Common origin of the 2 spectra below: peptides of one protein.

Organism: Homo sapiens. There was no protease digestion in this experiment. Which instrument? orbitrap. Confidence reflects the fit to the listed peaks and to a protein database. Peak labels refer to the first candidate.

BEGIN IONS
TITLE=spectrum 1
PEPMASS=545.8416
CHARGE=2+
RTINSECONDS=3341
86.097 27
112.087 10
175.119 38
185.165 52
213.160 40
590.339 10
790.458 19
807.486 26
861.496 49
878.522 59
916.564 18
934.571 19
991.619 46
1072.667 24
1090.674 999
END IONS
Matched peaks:
175.119,y1
807.486,y6
878.522,y7
213.160,b2
916.564,b8
590.339,y4-NH3
790.458,y6-NH3
861.496,y7-NH3
185.165,a2
1090.674,p
86.097,imm L/I
112.087,imm R-NH3
Best hit: VLASLIYRR
Estimated probability: 99%
Other candidates: n/a

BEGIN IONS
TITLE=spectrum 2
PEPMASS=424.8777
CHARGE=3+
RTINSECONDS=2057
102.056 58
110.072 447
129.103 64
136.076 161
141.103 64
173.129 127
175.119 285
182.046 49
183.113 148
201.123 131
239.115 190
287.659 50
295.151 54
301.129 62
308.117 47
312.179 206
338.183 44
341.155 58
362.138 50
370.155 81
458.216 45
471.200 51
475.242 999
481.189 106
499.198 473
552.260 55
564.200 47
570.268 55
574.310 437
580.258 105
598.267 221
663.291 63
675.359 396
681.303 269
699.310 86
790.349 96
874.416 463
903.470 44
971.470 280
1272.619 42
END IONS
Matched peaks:
175.119,y1
312.179,y2
475.242,y3
574.310,y4
287.659,y4++
675.359,y5
338.183,y5++
903.470,y7
239.115,b2
370.155,b3
499.198,b4
598.267,b5
699.310,b6
295.151,y2-NH3
458.216,y3-NH3
481.189,b4-H2O
580.258,b5-H2O
681.303,b6-H2O
341.155,b6-H2O++
471.200,a4
570.268,a5
1272.619,p
173.129,internal-VT-CO
183.113,internal-VT-H2O
201.123,internal-VT
301.129,internal-YH
362.138,internal-TME
102.056,imm E
110.072,imm H
136.076,imm Y
Best hit: HTMEVTVYHR
Estimated probability: 99%
Other candidates: n/a

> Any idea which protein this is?
Melanocyte protein PMEL (PMEL, P40967).

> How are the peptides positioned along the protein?
HTMEVTVYHR (182-191), VLASLIYRR (610-618).

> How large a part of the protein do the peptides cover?
Coverage by residue: 19 of 661 (3%).